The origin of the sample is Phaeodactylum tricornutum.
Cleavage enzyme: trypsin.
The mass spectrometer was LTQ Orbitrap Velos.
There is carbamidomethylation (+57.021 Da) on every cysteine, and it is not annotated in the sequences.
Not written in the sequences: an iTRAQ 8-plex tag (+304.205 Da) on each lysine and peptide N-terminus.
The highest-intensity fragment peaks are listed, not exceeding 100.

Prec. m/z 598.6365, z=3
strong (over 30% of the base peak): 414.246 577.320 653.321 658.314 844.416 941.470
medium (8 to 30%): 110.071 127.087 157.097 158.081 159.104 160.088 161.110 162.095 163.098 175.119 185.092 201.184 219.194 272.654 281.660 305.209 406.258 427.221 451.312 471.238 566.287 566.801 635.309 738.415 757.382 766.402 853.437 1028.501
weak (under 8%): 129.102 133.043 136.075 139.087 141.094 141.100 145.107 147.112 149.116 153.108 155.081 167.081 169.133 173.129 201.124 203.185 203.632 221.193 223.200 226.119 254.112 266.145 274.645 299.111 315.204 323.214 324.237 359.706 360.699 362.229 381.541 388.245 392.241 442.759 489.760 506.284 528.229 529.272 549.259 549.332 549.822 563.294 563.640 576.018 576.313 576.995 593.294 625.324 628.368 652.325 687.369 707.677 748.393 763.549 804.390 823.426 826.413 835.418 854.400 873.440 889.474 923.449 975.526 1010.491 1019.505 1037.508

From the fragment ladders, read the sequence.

The precursor has m/z 598.6365 and charge 3+, which gives a neutral mass of 1792.888 Da.

y ions, from the C-terminus, starting at water plus a proton (19.018):
y1 175.119: +156.101 = R
y ion 414.246: +239.127 = residues not identified by this step
y ion 529.272: +115.026 = D
y ion 658.314: +129.042 = E
y ion 757.382: +99.068 = V
y ion 844.416: +87.034 = S
y ion 941.470: +97.054 = P
y ion 1028.501: +87.031 = S
What remains between the final y ion and the whole peptide (MH+)? 765.39 = residues not identified by this step

b series read N-terminus first; origin at a proton (1.007):
b1 406.258: +405.251 = T with the terminal +304.21
b2 566.287: +160.029 = C(+57.02)
b3 653.321: +87.034 = S
b4 766.402: +113.081 = L/I
b5 853.437: +87.035 = S
b7 1037.508: +184.071 = perhaps P + S (order unknown)

Partial sequence: TCSLSPSVED<239.127>R. Each L may be isoleucine.

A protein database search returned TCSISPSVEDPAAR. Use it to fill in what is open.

The gap of 239.127 is PAA, calculated 239.127.
Calculated mass 1792.893 Da; observed 1792.888 Da.

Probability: 99%
Peak labels:
y1 +R: 175.119
y4 +PAA: 414.246
y5 +D: 529.272
y6 +E: 658.314
y7 +V: 757.382
y8 +S: 844.416
y9 +P: 941.470
y9++: 471.238
y10 +S: 1028.501
b1 +T: 406.258
b2 +C: 566.287
b3 +S: 653.321
b4 +I: 766.402
b5 +S: 853.437
b7 +PS: 1037.508
y8-H2O: 826.413
y9-H2O: 923.449
y10-H2O: 1010.491
b3-H2O: 635.309
b4-H2O: 748.393
b5-H2O: 835.418
b7-H2O: 1019.505
a3: 625.324
a4: 738.415
internal-SP-CO: 157.097
internal-SP-H2O: 167.081
internal-SI-CO: 173.129
internal-SP: 185.092
internal-SI: 201.124
internal-PSVED: 528.229
immonium C(cam): 133.043